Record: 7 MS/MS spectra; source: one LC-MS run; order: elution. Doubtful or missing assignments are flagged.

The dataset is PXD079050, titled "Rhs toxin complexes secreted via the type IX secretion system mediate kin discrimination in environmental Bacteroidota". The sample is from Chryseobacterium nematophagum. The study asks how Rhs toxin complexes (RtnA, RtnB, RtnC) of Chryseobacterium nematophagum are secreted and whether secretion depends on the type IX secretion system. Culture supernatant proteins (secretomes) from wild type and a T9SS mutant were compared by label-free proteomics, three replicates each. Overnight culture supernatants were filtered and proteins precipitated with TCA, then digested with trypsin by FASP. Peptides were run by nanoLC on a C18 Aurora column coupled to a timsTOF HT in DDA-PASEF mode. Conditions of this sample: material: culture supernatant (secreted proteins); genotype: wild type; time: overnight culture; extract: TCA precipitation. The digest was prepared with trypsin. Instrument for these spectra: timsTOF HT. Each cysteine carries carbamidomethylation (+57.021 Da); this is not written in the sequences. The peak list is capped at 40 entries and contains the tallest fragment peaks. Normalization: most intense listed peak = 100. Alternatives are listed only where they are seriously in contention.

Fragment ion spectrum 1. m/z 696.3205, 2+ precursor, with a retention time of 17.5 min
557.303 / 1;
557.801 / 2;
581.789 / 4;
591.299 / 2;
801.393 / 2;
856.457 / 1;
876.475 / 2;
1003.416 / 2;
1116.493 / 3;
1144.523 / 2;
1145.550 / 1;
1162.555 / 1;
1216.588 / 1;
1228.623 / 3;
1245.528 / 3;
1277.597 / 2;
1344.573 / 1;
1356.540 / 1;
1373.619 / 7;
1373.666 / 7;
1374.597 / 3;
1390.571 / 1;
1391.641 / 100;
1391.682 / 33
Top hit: NDGNDTRETIEK
Match confidence: fairly confident
Measured neutral mass: 1390.626 Da
Ion assignments:
1391.641 p
581.789 y10^2
1245.528 b11
1116.493 b10
876.475 y7
1277.597 y11
1003.416 b9
1145.550 y10-NH3
1162.555 y10

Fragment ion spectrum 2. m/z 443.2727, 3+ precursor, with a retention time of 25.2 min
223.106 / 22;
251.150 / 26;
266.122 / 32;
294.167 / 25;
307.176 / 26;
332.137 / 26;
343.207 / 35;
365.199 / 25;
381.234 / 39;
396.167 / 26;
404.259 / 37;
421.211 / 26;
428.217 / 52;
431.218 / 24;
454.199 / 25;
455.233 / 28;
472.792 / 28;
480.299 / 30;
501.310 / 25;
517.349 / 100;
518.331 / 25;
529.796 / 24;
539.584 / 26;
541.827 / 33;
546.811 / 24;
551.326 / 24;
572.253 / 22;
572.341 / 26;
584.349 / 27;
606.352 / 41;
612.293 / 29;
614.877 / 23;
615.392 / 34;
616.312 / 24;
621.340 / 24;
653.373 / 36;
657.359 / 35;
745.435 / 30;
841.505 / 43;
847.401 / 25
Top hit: VKIDNQIITRK
Match confidence: fairly confident
Measured neutral mass: 1326.796 Da
Ion assignments:
517.349 y4
606.352 y10-NH3^2
404.259 y3
541.827 y9-H2O^2
614.877 y10^2

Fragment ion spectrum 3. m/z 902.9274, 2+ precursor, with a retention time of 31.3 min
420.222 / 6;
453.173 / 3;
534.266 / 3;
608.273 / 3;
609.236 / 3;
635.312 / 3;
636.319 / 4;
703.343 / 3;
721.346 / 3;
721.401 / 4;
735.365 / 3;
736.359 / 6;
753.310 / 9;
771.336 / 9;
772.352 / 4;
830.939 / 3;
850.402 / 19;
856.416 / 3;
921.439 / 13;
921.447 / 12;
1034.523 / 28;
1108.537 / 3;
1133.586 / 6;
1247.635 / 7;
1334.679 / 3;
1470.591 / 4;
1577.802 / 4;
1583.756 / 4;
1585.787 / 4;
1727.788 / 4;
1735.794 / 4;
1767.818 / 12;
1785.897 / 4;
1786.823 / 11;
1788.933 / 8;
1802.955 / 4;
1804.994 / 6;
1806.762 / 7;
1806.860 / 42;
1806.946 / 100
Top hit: YGYSSNVLANTTNGSTR
Match confidence: confident
Protein match: T9SS C-terminal target domain-containing protein (D1632_13315, A0A3M7L9C6) | Measured neutral mass: 1803.840 Da
Ion assignments:
1034.523 y10
850.402 y8
921.439 y9
771.336 b7
1247.635 y12
736.359 y7
420.222 y4
1133.586 y11
534.266 y5
635.312 y6
1334.679 y13
453.173 b4-H2O

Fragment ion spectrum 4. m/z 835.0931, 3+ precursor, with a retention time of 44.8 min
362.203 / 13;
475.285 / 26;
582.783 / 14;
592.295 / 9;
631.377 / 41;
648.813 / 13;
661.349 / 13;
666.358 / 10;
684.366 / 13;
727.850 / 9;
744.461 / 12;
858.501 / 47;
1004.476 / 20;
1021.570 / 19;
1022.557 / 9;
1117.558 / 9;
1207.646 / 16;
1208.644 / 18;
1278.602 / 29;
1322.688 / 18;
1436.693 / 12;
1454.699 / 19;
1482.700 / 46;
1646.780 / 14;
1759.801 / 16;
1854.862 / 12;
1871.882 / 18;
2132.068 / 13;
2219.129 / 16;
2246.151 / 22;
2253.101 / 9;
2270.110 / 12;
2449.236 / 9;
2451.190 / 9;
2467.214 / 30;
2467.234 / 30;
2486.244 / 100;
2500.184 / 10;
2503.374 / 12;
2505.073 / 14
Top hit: EQLAKNPNDATNWYNLGVLQSK
Match confidence: confident
Measured neutral mass: 2502.257 Da
Ion assignments:
858.501 y8
1482.700 b13
631.377 y6
1278.602 b12-H2O
475.285 y4
2246.151 y20
1021.570 y9
1454.699 a13
1208.644 y10 iso1
1207.646 y10
1759.801 b15
582.783 b11-H2O^2
684.366 b6
661.349 y11^2
362.203 y3
648.813 b12^2
744.461 y7
2270.110 b20
1854.862 b16-H2O
666.358 b6-H2O
2253.101 b20-NH3

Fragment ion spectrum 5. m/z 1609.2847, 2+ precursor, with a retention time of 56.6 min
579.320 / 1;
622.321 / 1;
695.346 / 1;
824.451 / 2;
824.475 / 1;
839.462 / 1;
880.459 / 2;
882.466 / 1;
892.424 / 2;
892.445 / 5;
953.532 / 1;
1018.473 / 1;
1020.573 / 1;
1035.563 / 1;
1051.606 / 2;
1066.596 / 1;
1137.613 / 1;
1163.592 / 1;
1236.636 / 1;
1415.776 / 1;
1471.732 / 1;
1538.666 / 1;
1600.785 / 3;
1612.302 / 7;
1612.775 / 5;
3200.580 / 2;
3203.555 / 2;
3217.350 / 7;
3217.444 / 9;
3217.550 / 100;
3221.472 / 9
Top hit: VQNALGQIINGYYDSGTNFPANYSIDVQR
Match confidence: tentative
Measured neutral mass: 3216.555 Da
Ion assignments:
3217.550 p
1600.785 p-NH3^2
892.424 y16^2
824.451 b8
1051.606 b10
880.459 y7

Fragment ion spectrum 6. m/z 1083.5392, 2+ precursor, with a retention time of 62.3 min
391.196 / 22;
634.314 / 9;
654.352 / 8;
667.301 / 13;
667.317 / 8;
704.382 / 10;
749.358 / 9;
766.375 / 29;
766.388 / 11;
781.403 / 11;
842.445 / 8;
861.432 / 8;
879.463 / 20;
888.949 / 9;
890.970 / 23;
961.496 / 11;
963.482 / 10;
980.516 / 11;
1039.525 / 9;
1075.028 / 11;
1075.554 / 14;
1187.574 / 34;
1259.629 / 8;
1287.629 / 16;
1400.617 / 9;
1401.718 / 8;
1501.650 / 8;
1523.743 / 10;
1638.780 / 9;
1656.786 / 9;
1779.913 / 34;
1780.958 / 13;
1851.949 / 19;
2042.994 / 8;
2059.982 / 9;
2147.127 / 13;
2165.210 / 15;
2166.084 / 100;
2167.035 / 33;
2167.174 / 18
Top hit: NYIFEVITPYYNLQFNK
Match confidence: fairly confident
Protein match: T9SS C-terminal target domain-containing protein (D1631_10175, A0A3M7THZ1) | Measured neutral mass: 2165.064 Da
Ion assignments:
2166.084 p
766.375 b6
391.196 b3
879.463 b7
1287.629 y10
667.301 b5
1075.028 p-NH3^2
980.516 b8
963.482 b8-NH3
749.358 b6-NH3

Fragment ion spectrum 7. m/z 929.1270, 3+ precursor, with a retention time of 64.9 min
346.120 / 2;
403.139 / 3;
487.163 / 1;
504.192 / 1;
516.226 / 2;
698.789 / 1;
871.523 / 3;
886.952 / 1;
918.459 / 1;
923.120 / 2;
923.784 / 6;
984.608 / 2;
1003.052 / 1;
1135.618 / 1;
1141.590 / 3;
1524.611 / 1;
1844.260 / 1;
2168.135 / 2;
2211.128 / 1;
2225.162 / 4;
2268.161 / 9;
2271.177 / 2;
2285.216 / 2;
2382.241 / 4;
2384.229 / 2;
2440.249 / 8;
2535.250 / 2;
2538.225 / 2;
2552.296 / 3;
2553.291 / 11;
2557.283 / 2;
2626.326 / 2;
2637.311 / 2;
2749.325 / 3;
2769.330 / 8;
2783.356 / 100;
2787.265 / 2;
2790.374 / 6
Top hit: CANGTGGYCDNLLEYLLPDKLLGTK
Match confidence: fairly confident
Protein match: GEVED domain-containing protein (D1632_04955, A0A3M7LE63) | Measured neutral mass: 2784.359 Da
Ion assignments:
2440.249 y22
2225.162 y19
871.523 y8
403.139 b4
1141.590 y20^2
923.120 p-H2O^3
346.120 b3
2538.225 b23
2168.135 y18
984.608 y9
504.192 b5
487.163 b5-NH3
1003.052 y17^2